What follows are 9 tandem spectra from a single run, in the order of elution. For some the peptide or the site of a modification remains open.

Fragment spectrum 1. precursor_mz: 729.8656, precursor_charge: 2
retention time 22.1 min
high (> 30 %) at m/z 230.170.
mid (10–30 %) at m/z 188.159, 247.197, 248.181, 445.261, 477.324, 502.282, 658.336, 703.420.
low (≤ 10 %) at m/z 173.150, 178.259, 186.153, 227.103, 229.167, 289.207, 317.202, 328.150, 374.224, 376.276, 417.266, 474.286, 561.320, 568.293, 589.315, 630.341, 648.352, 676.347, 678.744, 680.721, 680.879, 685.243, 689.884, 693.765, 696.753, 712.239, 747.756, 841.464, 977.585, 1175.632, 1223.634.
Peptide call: (tmt)-SGAGSS(ph)PETK(tmt)
How sure: 99%
Close rivals: nothing close
Calculated mass: 1457.7169 Da
Mass error: -0.2 ppm
Share of listed intensity explained: 60%
Species: Homo sapiens
Observed mass: 1457.717 Da
Fragment annotation: y1 (376.276); y2 (477.324); y4 (703.420); b1 (317.202); b2 (374.224); b3 (445.261); b4 (502.282); b5 (589.315); b6-H3PO4 (658.336); a1 (289.207); a3 (417.266); a4 (474.286); a5 (561.320); prec-H3PO4++ (680.879); internal-PET (328.150); intact tag (230.170)

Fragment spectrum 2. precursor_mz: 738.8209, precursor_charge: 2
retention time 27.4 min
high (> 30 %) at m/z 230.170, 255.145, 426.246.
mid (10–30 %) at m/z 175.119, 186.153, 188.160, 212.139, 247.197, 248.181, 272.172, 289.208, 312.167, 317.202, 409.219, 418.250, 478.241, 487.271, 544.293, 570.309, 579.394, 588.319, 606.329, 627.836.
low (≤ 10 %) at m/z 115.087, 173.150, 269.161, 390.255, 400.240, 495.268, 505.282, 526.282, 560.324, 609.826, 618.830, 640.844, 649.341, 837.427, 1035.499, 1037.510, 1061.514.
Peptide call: (tmt)-STSTPT(ph)S(ph)PGPR
How sure: 85%
Close rivals: (tmt)-STST(ph)PTS(ph)PGPR (prob. 10%)
The peaks do not settle the modification site.
Calculated mass: 1475.6261 Da
Mass error: +0.7 ppm
Share of listed intensity explained: 64%
Species: Homo sapiens
Observed mass: 1475.627 Da
Fragment annotation (best match): y1 (175.119); y2 (272.172); y4 (426.246); b1 (317.202); b2 (418.250); b3 (505.282); b4 (606.329); y2-NH3 (255.145); y3-NH3 (312.167); y4-NH3 (409.219); y5-H3PO4 (495.268); b2-H2O (400.240); b3-H2O (487.271); b4-H2O (588.319); a1 (289.208); a2 (390.255); intact tag (230.170)

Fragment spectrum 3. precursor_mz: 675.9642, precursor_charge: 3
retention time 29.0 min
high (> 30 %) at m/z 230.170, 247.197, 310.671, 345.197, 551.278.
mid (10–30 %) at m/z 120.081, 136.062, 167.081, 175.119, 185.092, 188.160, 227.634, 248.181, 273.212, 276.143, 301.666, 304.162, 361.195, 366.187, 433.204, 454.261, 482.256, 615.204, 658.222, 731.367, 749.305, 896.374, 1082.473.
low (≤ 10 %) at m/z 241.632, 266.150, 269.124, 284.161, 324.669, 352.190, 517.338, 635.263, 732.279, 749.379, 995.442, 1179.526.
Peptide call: (tmt)-DHS(ph)PTPSVFNSDEER
How sure: 99%
Close rivals: nothing close
Calculated mass: 2024.8680 Da
Mass error: +1.4 ppm
Share of listed intensity explained: 61%
Species: Homo sapiens
Observed mass: 2024.871 Da
Fragment annotation: y1 (175.119); y2 (304.162); y3 (433.204); y5 (635.263); y6 (749.305); y7 (896.374); y8 (995.442); y9 (1082.473); y10 (1179.526); b1 (345.197); b2 (482.256); b2++ (241.632); y6-NH3 (732.279); b3-H3PO4 (551.278); b3-H3PO4++ (276.143); b4-H3PO4++ (324.669); b5-H3PO4 (749.379); a2 (454.261); internal-PS-H2O (167.081); internal-PS (185.092); internal-PSV-H2O (266.150); internal-PSV (284.161); imm. F (120.081); intact tag (230.170)

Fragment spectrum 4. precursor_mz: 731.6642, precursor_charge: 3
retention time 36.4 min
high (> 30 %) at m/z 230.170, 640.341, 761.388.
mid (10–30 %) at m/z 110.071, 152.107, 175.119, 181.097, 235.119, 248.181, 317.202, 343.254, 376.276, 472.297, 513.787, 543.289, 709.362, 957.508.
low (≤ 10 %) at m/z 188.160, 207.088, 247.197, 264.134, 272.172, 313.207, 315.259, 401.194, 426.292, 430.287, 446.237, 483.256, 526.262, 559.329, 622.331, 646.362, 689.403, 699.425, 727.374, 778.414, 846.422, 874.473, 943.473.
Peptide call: (tmt)-LESSDLT(ph)PPHS(ph)PPPSSR
How sure: 99%
Close rivals: nothing close
Calculated mass: 2191.9755 Da
Mass error: -2.1 ppm
Share of listed intensity explained: 69%
Species: Homo sapiens
Observed mass: 2191.971 Da
Fragment annotation: y1 (175.119); y4 (446.237); y5 (543.289); y6 (640.341); b1 (343.254); b2 (472.297); b3 (559.329); b4 (646.362); b5 (761.388); b6 (874.473); y5-NH3 (526.262); y6-H2O (622.331); y7-H3PO4 (709.362); y8-H3PO4 (846.422); y9-H3PO4 (943.473); b7-H3PO4 (957.508); a1 (315.259); internal-PH (235.119); imm. H (110.071); intact tag (230.170)

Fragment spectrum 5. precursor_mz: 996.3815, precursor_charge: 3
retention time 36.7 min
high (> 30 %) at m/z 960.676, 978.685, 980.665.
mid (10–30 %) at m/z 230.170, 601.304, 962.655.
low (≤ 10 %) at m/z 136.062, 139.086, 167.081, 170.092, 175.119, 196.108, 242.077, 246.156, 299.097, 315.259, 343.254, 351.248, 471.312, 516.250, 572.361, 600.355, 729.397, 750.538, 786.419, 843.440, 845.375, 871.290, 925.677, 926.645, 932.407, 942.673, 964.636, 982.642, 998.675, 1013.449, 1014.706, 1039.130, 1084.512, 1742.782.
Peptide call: (tmt)-LQEEGGGS(ph)DEEETGS(ph)PSEDGM(ox)QSAR
How sure: 25%
Close rivals: (tmt)-LQEEGGGSDEEETGS(ph)PSEDGM(ox)QS(ph)AR (prob. 20%); (tmt)-LQEEGGGSDEEETGS(ph)PS(ph)EDGM(ox)QSAR (prob. 10%); (tmt)-LQEEGGGS(ph)DEEETGSPSEDGM(ox)QS(ph)AR (prob. 10%)
The peaks do not settle the modification site.
Observed mass: 2986.123 Da
Fragment annotation (best match): y1 (175.119); y2 (246.156); b1 (343.254); b2 (471.312); b3 (600.355); b4 (729.397); b5 (786.419); b6 (843.440); y6-CH4SO (601.304); y8-CH4SO (845.375); y9-CH4SO (932.407); b9-H3PO4 (1084.512); a1 (315.259); a3 (572.361); intact tag (230.170)

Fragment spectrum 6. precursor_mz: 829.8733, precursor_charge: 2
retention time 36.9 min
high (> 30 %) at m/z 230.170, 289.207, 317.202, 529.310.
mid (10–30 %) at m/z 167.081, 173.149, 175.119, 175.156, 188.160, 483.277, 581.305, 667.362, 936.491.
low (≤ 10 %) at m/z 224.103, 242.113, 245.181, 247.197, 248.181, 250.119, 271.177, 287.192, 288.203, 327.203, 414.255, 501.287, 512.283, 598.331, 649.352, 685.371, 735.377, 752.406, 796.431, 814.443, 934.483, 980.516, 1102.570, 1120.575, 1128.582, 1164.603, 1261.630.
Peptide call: (tmt)-SPS(ph)PSPTS(ph)PGSLR
How sure: 90%
Close rivals: (tmt)-SPSPS(ph)PTS(ph)PGSLR (prob. 5%)
The peaks do not settle the modification site.
Calculated mass: 1657.7317 Da
Mass error: +0.2 ppm
Share of listed intensity explained: 66%
Species: Homo sapiens
Observed mass: 1657.732 Da
Fragment annotation (best match): y1 (175.119); y2 (288.203); y5 (529.310); b1 (317.202); b2 (414.255); y2-NH3 (271.177); y5-NH3 (512.283); y6-H3PO4 (598.331); y8-H3PO4 (796.431); y10-H3PO4 (980.516); b3-H3PO4 (483.277); b5-H3PO4 (667.362); a1 (289.207); internal-PGS-H2O (224.103); internal-PGS (242.113); intact tag (230.170)

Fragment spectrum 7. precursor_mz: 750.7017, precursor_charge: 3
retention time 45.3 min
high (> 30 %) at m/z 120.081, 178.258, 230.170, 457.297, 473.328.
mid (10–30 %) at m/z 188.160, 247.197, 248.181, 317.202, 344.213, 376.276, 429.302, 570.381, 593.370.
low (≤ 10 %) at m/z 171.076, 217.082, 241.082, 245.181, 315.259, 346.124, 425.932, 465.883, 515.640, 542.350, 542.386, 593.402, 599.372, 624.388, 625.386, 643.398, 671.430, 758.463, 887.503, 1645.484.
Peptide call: (tmt)-GGLLTSEEDSGFSTS(ph)PK(tmt)
How sure: 90%
Close rivals: nothing close
Calculated mass: 2249.0870 Da
Mass error: -1.7 ppm
Share of listed intensity explained: 62%
Species: Homo sapiens
Observed mass: 2249.083 Da
Fragment annotation: y1 (376.276); y2 (473.328); b2 (344.213); b3 (457.297); b4 (570.381); b5 (671.430); b6 (758.463); b7 (887.503); y3-H3PO4 (542.350); y4-H3PO4 (643.398); a3 (429.302); a4 (542.386); internal-SE (217.082); internal-SEE (346.124); imm. F (120.081); intact tag (230.170)

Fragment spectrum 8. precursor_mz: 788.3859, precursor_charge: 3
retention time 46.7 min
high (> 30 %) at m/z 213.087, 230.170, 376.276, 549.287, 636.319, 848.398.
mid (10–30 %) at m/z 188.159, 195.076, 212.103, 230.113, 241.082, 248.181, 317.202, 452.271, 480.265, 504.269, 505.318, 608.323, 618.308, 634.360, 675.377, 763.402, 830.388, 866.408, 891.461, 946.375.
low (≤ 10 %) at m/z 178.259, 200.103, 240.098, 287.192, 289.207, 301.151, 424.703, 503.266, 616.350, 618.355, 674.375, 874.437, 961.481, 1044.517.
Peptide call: (tmt)-SYS(ph)SPDITQAIQEEEK(tmt)
How sure: 50%
Close rivals: (tmt)-SYSS(ph)PDITQAIQEEEK(tmt) (prob. 50%)
The peaks do not settle the modification site.
Species: Homo sapiens
Observed mass: 2362.136 Da
Fragment annotation (best match): y1 (376.276); y2 (505.318); y3 (634.360); y4 (763.402); y5 (891.461); b1 (317.202); b2 (480.265); b6 (946.375); y3-H2O (616.350); y5-NH3 (874.437); b3-H3PO4 (549.287); b4-H3PO4 (636.319); b6-H3PO4 (848.398); b7-H3PO4 (961.481); a1 (289.207); a2 (452.271); internal-QA (200.103); internal-TQ-H2O (212.103); internal-PD (213.087); internal-TQ (230.113); internal-TQA (301.151); intact tag (230.170)

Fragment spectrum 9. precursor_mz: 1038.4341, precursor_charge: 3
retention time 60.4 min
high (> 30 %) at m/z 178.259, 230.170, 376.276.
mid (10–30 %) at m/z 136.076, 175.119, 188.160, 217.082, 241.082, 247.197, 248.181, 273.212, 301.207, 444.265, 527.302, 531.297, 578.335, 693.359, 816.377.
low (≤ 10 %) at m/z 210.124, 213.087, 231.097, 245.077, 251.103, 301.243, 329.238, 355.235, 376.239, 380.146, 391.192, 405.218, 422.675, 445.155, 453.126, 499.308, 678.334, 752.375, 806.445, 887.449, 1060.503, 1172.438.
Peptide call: (tmt)-VDSM(ox)S(ph)S(ph)VEEDDYDTLTDIDSDK(tmt)
How sure: 20%
Close rivals: (tmt)-VDSM(ox)SS(ph)VEEDDYDTLT(ph)DIDSDK(tmt) (prob. 15%); (tmt)-VDSM(ox)S(ph)SVEEDDYDTLT(ph)DIDSDK(tmt) (prob. 15%); (tmt)-VDSM(ox)SS(ph)VEEDDYDT(ph)LTDIDSDK(tmt) (prob. 10%)
The peaks do not settle the modification site.
Observed mass: 3112.280 Da
Fragment annotation (best match): y1 (376.276); y3 (578.335); y4 (693.359); y5 (806.445); b1 (329.238); b2 (444.265); b3 (531.297); b4 (678.334); a1 (301.243); internal-YDT (380.146); imm. Y (136.076); intact tag (230.170)

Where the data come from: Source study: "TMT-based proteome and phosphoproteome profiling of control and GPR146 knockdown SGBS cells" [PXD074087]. The sample analysed here came from Homo sapiens. The study asks how the orphan receptor GPR146 shapes protein abundance and phosphorylation signalling in human SGBS preadipocytes. Control and GPR146 knockdown cells (three replicates each) were multiplexed with TMT6plex and analysed as total proteome input and as TiO2-enriched phosphopeptides, each fractionated by high-pH reversed phase. The sample: strain: SGBS; material: preadipocyte cells; extract: TiO2-enriched phosphopeptides; multiplexed conditions: control and GPR146 knockdown, 3 replicates each. Proteolytic enzyme: trypsin. Instrument: Orbitrap Fusion Lumos (fragmentation by HCD).